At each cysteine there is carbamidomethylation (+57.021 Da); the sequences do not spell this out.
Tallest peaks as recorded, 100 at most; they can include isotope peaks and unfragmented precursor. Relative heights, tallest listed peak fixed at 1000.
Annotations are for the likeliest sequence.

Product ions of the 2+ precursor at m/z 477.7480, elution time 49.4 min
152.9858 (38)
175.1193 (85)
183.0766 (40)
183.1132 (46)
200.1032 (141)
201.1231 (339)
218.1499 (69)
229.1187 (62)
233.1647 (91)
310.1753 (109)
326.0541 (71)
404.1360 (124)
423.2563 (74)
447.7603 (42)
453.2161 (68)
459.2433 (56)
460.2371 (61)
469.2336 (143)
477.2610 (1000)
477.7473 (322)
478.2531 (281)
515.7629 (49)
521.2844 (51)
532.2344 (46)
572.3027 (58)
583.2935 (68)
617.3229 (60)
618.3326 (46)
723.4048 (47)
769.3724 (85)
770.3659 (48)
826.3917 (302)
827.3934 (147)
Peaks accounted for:
310.1753  y2+
404.1360  int(GWC)
423.2563  y3+
469.2336  prec-NH3++
477.7473  prec++
478.2531  prec++ isotope
532.2344  b4+
583.2935  y4+
769.3724  y5+
826.3917  y6+
827.3934  y6+ isotope
Top candidate: KGWCLYK
Probability correct: 99%
Mods: only the fixed ones | Formula: C45H67N11O10S | Theoretical neutral mass: 953.4793 Da | Mass error: +2.2 ppm | Share of listed intensity explained: 40% | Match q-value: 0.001 | Stretches of unproven order: Y6-K7

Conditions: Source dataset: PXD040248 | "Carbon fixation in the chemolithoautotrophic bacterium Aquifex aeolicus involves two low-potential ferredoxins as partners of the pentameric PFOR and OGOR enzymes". The sample is from Aquifex aeolicus. Sample details: strain: VF5; material: cells; medium: SME mineral medium with H2/CO2 and thiosulfate; time: late exponential phase; extract: soluble fraction. The peptides come from proteins digested with trypsin. Run on Q Exactive, fragmented with HCD.